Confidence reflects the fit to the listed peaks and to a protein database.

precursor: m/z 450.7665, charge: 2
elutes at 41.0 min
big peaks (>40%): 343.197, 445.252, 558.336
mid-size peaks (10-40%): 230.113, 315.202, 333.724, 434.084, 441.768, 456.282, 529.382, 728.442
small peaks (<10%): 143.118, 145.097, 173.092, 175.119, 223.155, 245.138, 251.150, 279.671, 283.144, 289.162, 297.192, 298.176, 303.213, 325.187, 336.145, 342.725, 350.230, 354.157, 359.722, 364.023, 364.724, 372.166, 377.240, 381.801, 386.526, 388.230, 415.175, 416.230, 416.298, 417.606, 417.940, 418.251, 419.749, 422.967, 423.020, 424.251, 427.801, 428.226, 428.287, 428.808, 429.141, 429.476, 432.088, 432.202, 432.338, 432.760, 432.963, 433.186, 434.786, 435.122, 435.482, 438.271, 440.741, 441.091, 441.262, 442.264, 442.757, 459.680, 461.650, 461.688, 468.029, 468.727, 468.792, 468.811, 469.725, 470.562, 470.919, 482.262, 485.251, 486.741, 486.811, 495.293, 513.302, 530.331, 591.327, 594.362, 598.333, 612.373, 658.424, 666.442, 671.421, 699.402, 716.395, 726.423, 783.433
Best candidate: TAGIIGVNR (0.99)
PTMs: none
Molecular formula: C38H69N13O12
Calculated mass: 899.5189 Da
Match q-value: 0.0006
Protein match: Clathrin heavy chain 1 (CLTC, Q00610)
Measured neutral mass: 899.518 Da
Order not fixed by the main ion series: T1-A2
Annotated peaks: 175.119 is y1, 289.162 is y2, 388.230 is y3, 445.252 is y4, 558.336 is y5, 279.671 is y5^2+, 671.421 is y6, 728.442 is y7, 364.724 is y7^2+, 173.092 is b2, 230.113 is b3, 343.197 is b4, 456.282 is b5, 513.302 is b6, 612.373 is b7, 428.226 is y4-NH3, 325.187 is b4-H2O, 438.271 is b5-H2O, 495.293 is b6-H2O, 594.362 is b7-H2O, 145.097 is a2, 315.202 is a4, 428.287 is a5

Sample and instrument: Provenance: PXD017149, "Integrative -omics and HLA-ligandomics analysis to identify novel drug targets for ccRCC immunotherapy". Sampled organism(s): Homo sapiens. Recorded for this sample: material: tumor tissue; clinical group: clear cell renal cell carcinoma; extract: HLA class I peptides (W6/32 immunoprecipitation). The samples were not digested with a protease. Instrument: LTQ Orbitrap (fragmentation by CID).